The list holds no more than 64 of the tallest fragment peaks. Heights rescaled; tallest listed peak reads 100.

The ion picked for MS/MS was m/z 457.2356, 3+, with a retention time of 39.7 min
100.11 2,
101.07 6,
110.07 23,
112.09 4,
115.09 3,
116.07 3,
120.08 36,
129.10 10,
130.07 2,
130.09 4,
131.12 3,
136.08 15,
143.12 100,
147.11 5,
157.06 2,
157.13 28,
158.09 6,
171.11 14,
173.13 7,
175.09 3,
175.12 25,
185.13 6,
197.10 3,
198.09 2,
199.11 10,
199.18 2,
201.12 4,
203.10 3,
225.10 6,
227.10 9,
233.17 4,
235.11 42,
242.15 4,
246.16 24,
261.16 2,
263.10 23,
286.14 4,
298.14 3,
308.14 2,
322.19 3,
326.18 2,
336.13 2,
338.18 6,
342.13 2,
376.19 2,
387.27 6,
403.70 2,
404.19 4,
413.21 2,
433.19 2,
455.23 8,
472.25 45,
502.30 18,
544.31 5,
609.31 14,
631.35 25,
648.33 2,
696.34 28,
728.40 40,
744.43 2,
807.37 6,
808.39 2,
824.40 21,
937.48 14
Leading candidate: GIDFLQSHPEAR - confident, 99%
Chemical formula: C60H92N18O19
Calculated mass: 1368.6786 Da
Error: +4.6 ppm
Matched intensity: 69%
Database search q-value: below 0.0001
From protein: LD-carboxypeptidase (HMPREF9195_01464, A0AA87TET6)
Location: 48-59
Matched peaks:
  175.12 y1+
  246.16 y2+
  472.25 y4+
  609.31 y5+
  696.34 y6+
  824.40 y7+
  937.48 y8+
  171.11 b2+
  286.14 b3+
  158.09 y1-NH3+
  455.23 y4-NH3+
  807.37 y7-NH3+
  403.70 y7-H2O++
  404.19 y7-NH3++
  648.33 y11-NH3++
  143.12 a2+
  197.10 internal SH-CO
  199.11 internal PE-CO
  225.10 internal SH
  227.10 internal PE
  233.17 internal FL-CO
  235.11 internal DF-CO
  242.15 internal LQ
  261.16 internal FL
  263.10 internal DF
  298.14 internal PEA
  376.19 internal IDF
  101.07 immonium Q
  110.07 immonium H
  112.09 immonium R-NH3
  120.08 immonium F

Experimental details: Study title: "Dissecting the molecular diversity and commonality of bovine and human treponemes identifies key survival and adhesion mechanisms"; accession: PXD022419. Proteolytic enzyme: trypsin. The mass spectrometer was Q Exactive.